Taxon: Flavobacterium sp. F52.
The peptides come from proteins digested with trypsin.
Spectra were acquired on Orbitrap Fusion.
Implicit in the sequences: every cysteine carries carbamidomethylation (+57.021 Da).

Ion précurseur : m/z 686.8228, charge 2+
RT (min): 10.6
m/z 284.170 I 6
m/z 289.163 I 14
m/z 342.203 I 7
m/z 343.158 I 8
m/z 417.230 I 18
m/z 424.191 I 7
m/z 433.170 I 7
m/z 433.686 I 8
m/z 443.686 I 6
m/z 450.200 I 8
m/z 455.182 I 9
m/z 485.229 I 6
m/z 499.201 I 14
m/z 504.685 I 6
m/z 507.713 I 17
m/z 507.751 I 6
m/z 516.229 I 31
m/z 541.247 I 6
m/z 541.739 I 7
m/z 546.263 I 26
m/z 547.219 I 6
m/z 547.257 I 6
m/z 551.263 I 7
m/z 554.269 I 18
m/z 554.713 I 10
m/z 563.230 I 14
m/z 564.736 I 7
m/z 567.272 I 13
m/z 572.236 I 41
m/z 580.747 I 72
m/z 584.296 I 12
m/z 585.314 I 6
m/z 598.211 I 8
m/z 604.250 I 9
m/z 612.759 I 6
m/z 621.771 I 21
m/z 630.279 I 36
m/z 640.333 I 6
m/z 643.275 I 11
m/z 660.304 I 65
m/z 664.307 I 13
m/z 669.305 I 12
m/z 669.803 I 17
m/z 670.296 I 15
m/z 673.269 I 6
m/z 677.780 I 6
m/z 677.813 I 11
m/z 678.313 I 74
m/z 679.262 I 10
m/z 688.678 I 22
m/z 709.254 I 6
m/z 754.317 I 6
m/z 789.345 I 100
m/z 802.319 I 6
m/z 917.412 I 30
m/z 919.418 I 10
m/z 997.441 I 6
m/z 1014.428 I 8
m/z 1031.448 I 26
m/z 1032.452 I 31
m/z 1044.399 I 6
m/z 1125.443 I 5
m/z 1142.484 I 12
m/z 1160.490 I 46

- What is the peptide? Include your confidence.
  1. IVENQENEQNR (99%)

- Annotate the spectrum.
  789.345 → y6
678.313 → precursor-NH3++
580.747 → y9++
660.304 → y5
1160.490 → y9
572.236 → y9-NH3++
630.279 → y10++
516.229 → y8++
1032.452 → y8 isotope
917.412 → y7
1031.448 → y8
546.263 → y4
621.771 → y10-NH3++
507.713 → y8-NH3++
289.163 → y2
567.272 → b5-NH3
584.296 → b5
1142.484 → y9-H2O
643.275 → y5-NH3
677.813 → precursor-H2O++
343.158 → internal VEN
450.200 → y7-H2O++
1014.428 → y8-NH3
342.203 → b3

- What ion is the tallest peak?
  That peak, m/z 789.345, is y6: the last 6 residues (ENEQNR), charge 1+.

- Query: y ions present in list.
  y2, y4, y5, y6, y7, y8, y9 and y10.